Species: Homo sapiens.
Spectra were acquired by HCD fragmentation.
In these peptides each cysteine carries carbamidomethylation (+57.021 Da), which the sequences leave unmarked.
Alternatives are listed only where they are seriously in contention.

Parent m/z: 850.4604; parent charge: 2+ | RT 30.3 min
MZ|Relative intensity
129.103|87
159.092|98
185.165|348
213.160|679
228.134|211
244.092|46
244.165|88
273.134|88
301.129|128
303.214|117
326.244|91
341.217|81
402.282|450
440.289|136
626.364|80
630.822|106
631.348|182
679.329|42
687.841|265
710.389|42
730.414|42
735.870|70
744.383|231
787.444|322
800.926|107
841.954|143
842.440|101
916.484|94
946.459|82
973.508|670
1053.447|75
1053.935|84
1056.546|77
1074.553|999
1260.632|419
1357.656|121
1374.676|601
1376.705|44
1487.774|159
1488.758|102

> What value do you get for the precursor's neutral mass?
Neutral mass: 1698.906 Da; formula: (m/z − 1.00728) × 2.

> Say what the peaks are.
* 303.214 = y2 +RK
* 402.282 = y3 +V
* 631.348 = y5 +ND
* 730.414 = y6 +V
* 787.444 = y7 +G
* 916.484 = y8 +E
* 973.508 = y9 +G
* 1074.553 = y10 +T
* 1260.632 = y11 +W
* 630.822 = y11++
* 1374.676 = y12 +N
* 687.841 = y12++
* 744.383 = y13++ +I
* 800.926 = y14++ +L
* 213.160 = b2 +VL
* 326.244 = b3 +I
* 440.289 = b4 +N
* 626.364 = b5 +W
* 129.103 = y1-H2O
* 1056.546 = y10-H2O
* 1357.656 = y12-NH3
* 679.329 = y12-NH3++
* 735.870 = y13-NH3++
* 710.389 = b6-NH3
* 185.165 = a2
* 841.954 = prec-NH3++
* 228.134 = int IN
* 244.092 = int GEG
* 273.134 = int NW-CO
* 301.129 = int NW
* 341.217 = int LIN
* 159.092 = W immonium

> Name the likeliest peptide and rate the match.
  VLINWTGEGVNDVRK: 99%

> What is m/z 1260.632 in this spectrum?
At m/z 1260.632: y11, corresponding to the last 11 residues (WTGEGVNDVRK), charge 1+.

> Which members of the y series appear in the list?
y2, y3, y5, y6, y7, y8, y9, y10, y11, y12, y13 and y14.

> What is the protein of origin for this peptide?
Drebrin-like protein (DBNL, Q9UJU6), residues 80 to 94.